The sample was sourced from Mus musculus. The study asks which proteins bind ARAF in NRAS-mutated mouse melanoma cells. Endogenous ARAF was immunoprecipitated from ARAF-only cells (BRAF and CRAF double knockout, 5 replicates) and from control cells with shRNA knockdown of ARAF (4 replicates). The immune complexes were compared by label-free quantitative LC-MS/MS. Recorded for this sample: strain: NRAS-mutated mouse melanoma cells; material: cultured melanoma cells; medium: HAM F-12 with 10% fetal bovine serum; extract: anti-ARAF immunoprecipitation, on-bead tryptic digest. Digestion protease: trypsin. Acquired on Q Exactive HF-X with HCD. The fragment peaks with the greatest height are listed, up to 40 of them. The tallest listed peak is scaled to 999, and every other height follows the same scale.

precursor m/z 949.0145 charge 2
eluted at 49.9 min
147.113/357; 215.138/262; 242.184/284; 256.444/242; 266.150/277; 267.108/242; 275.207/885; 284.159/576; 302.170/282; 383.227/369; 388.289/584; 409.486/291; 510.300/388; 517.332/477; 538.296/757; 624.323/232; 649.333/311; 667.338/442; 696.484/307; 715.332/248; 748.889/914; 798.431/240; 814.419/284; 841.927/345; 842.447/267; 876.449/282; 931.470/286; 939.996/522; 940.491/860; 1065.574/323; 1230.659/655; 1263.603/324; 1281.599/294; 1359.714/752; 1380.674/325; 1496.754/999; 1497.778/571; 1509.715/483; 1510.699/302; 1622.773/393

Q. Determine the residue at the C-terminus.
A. K, lysine.

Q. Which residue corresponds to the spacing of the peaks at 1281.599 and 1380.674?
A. Taking the difference yields 99.075, in agreement with valine (V), residue mass 99.068.

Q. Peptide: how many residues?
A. Residue count: 16.

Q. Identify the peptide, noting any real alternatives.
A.
1) LTSVHENLNSWVELKK 99%

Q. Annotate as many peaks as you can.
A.
  1496.754 y12
  748.889 y12^2+
  275.207 y2
  940.491 prec-NH3^2+
  538.296 b5
  1359.714 y11
  1230.659 y10
  388.289 y3
  284.159 b3-H2O
  939.996 prec-H2O^2+
  1509.715 b13
  517.332 y4
  667.338 b6
  510.300 a5
  383.227 b4-H2O
  147.113 y1
  841.927 y14^2+
  1380.674 b12
  1263.603 b11-H2O
  649.333 b6-H2O
  1281.599 b11
  242.184 internal LK
  302.170 b3
  876.449 b8-H2O
  215.138 b2
  267.108 internal HE
  798.431 y13^2+

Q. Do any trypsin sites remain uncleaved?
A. 1: after K15.